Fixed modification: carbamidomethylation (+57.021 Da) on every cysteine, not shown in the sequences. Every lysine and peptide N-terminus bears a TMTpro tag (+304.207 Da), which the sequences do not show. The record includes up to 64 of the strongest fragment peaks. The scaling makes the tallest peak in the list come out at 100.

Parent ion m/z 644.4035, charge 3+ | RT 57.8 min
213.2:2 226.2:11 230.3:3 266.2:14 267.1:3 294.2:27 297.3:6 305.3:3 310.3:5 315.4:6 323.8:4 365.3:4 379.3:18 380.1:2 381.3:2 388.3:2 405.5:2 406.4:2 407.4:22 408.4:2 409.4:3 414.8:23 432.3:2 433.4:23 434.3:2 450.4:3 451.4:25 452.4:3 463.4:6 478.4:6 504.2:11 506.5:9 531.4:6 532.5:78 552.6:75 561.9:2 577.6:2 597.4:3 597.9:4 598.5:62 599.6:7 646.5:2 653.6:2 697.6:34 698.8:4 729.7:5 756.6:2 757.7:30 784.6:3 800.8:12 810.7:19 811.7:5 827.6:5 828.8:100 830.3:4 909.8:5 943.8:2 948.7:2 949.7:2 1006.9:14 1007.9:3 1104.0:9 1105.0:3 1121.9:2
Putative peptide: QVPQAPPVLVFK
Assignment confidence: confident
Mods: only the fixed ones | Monoisotopic mass: 1930.1901 Da | Error: -0.7 ppm | Cleavages seen: 10 of 11 | Source protein: Aspartate aminotransferase, cytoplasmic (Got1, P05201) | Protein positions: 9-20 | Taxon: Mus musculus | Neutral mass: 1930.189 Da | Residues the ladder does not order: P3-Q4
Identified fragments:
213.2 2 n/a
226.2 11 n/a
230.3 3 n/a
266.2 14 n/a
267.1 3 n/a
294.2 27 n/a
297.3 6 n/a
305.3 3 n/a
310.3 5 n/a
315.4 6 n/a
323.8 4 n/a
365.3 4 n/a
379.3 18 b4 2+
380.1 2 n/a
381.3 2 n/a
388.3 2 n/a
405.5 2 a1
406.4 2 n/a
407.4 22 n/a
408.4 2 n/a
409.4 3 n/a
414.8 23 b5 2+
432.3 2 n/a
433.4 23 b1
434.3 2 b1 13C
450.4 3 n/a
451.4 25 y1
452.4 3 y1 13C
463.4 6 b6 2+
478.4 6 n/a
504.2 11 y6 2+
506.5 9 n/a
531.4 6 n/a
532.5 78 b2
552.6 75 y7 2+
561.9 2 n/a
577.6 2 n/a
597.4 3 n/a
597.9 4 n/a
598.5 62 y2
599.6 7 y2 13C
646.5 2 n/a
653.6 2 n/a
697.6 34 y3
698.8 4 y3 13C
729.7 5 a4
756.6 2 n/a
757.7 30 b4
784.6 3 n/a
800.8 12 a5
810.7 19 y4
811.7 5 n/a
827.6 5 n/a
828.8 100 b5
830.3 4 n/a
909.8 5 y5
943.8 2 n/a
948.7 2 n/a
949.7 2 n/a
1006.9 14 y6
1007.9 3 y6 13C
1104.0 9 y7
1105.0 3 y7 13C
1121.9 2 b8

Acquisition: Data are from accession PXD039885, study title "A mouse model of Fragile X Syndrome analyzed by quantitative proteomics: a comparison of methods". The material is from Mus musculus. Experimental condition: material: cerebellum; tmt mix: wild type and Fmr1 knockout. Proteolysis: trypsin. The spectra come from Orbitrap Eclipse, and fragmentation was by HCD. The fragment scans are low resolution (about ±0.5 m/z).